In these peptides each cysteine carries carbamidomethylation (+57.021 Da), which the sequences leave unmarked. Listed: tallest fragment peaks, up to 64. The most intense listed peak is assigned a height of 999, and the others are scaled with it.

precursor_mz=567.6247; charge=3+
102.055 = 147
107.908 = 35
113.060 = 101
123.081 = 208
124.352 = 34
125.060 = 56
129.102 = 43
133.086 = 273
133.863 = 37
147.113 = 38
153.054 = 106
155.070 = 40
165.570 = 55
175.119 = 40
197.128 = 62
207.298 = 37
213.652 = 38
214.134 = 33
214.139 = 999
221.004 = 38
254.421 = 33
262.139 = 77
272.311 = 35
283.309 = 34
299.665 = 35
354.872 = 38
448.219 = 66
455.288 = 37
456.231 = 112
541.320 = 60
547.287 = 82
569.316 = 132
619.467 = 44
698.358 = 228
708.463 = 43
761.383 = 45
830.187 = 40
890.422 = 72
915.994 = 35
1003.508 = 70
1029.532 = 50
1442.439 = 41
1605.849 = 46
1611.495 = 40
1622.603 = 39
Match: RQGNIEIEDVVWDK, 0.99
Theoretical neutral mass: 1699.8529 Da; Intensity explained: 30%; Cleavages seen: 9 of 13; Species: Synechocystis sp.; Neutral mass: 1699.852 Da; Order not fixed by the main ion series: R1-N4, D9-V10
Matched peaks: [(147.113, "y1"), (262.139, "y2"), (448.219, "y3"), (547.287, "y4"), (761.383, "y6"), (890.422, "y7"), (1003.508, "y8"), (456.231, "b4"), (569.316, "b5"), (698.358, "b6"), (129.102, "y1-H2O"), (541.320, "a5"), (102.055, "E immonium")]

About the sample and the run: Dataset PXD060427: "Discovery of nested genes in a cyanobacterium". This one is from Synechocystis sp. PCC 6803. Sample conditions: strain: PCC 6803; material: cells; genotype: wild type with plasmid pVZ322S expressing Chr1_116115-3xFLAG; treatment: bait: Chr1_116115-3xFLAG; time: 24 h after rhamnose induction; medium: CD medium (high-density cultivation); extract: anti-FLAG co-immunoprecipitation eluate. Cleavage enzyme: trypsin. These spectra were measured on Q Exactive HF. Where isotope peaks gave a fragment's charge, it was converted to its singly charged m/z.